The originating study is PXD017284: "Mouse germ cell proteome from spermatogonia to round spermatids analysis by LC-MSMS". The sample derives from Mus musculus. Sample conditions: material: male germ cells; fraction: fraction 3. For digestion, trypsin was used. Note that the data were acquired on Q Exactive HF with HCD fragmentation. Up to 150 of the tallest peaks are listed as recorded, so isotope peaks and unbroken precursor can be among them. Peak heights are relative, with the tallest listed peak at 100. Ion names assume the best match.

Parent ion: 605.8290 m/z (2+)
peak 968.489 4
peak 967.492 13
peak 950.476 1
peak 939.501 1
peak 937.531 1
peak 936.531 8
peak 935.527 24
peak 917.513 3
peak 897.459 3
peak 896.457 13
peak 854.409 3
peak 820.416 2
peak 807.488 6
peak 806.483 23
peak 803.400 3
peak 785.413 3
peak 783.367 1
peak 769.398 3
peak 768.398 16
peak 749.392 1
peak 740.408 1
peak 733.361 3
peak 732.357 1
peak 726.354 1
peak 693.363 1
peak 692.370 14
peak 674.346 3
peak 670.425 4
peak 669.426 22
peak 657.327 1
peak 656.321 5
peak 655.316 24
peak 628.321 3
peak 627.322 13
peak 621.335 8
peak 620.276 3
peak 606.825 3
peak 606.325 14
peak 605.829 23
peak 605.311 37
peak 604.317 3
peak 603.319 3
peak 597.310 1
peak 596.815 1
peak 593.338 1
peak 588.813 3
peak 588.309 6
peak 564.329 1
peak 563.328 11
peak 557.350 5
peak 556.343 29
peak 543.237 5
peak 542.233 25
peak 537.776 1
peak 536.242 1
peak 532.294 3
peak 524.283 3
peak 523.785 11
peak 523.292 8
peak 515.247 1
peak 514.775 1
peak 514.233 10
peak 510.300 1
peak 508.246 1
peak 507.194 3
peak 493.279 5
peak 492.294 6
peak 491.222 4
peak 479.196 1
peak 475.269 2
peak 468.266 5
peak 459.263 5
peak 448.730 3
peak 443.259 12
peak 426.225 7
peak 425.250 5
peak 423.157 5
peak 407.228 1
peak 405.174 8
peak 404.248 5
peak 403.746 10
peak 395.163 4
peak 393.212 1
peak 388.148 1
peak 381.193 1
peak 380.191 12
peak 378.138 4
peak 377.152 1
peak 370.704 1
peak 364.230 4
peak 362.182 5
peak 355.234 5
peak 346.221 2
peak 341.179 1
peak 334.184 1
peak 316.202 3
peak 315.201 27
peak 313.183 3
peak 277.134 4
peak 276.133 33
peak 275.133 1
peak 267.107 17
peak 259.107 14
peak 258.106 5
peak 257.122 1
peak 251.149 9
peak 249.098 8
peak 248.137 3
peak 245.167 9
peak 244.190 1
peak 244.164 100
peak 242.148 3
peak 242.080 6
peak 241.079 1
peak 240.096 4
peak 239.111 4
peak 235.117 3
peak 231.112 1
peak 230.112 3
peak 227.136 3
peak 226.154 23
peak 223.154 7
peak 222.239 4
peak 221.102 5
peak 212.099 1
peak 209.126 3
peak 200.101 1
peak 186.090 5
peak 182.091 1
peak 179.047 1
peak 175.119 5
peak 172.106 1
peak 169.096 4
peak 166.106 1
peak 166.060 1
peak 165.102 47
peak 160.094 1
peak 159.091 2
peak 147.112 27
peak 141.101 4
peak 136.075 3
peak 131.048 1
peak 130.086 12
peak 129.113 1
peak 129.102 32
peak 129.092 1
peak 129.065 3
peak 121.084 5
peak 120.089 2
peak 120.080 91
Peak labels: 120.080 -> imm. F; 121.084 -> imm. F isotope; 129.102 -> y1-18; 130.086 -> y1-17; 141.101 -> internal-AP-28; 147.112 -> y1; 169.096 -> internal-AP; 172.106 -> internal-QA-28; 200.101 -> internal-QA; 223.154 -> internal-HI-28; 226.154 -> y2-18; 227.136 -> y2-17; 230.112 -> internal-QE-28; 239.111 -> internal-EH-28; 240.096 -> internal-QE-18; 242.148 -> internal-IQ; 244.164 -> y2; 245.167 -> y2 isotope; 248.137 -> a2; 249.098 -> internal-EH-18; 251.149 -> internal-HI; 258.106 -> internal-QE; 259.107 -> b2-17; 267.107 -> internal-EH; 276.133 -> b2; 277.134 -> b2 isotope; 313.183 -> internal-IQA; 315.201 -> y3; 316.202 -> y3 isotope; 355.234 -> internal-IIQ; 362.182 -> internal-EHI-18; 364.230 -> internal-HII; 377.152 -> internal-QEH-18; 380.191 -> internal-EHI; 381.193 -> internal-EHI isotope; 388.148 -> b3-17; 395.163 -> internal-QEH; 403.746 -> y7(2+); 404.248 -> y7(2+) isotope; 405.174 -> b3; 425.250 -> y4-18; 443.259 -> y4; 448.730 -> b7(2+); 459.263 -> y8-18(2+); 468.266 -> y8(2+); 508.246 -> internal-QEHI; 523.292 -> y9-18(2+); 523.785 -> y9-17(2+); 524.283 -> y9-17(2+) isotope; 532.294 -> y9(2+); 542.233 -> b4; 543.237 -> b4 isotope; 556.343 -> y5; 557.350 -> y5 isotope; 597.310 -> precursor-17(2+); 605.829 -> precursor(2+); 627.322 -> a5; 628.321 -> a5 isotope; 655.316 -> b5; 656.321 -> b5 isotope; 657.327 -> b5 2nd isotope; 669.426 -> y6; 670.425 -> y6 isotope; 740.408 -> a6; 768.398 -> b6; 769.398 -> b6 isotope; 806.483 -> y7; 807.488 -> y7 isotope; 896.457 -> b7; 897.459 -> b7 isotope; 917.513 -> y8-18; 935.527 -> y8; 936.531 -> y8 isotope; 937.531 -> y8 2nd isotope; 939.501 -> a8; 950.476 -> b8-17; 967.492 -> b8; 968.489 -> b8 isotope
Potential peptides:
- FQEHIIQAPK - confident, 99%
PTMs: none | Molecular formula: C56H87N15O15 | Theoretical neutral mass: 1209.6506 Da | Precursor mass error: -5.9 ppm | Matched intensity: 74% | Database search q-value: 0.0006 | Protein: Cysteine and histidine-rich domain-containing protein 1 (Chordc1, Q9D1P4) | Residues: 92-101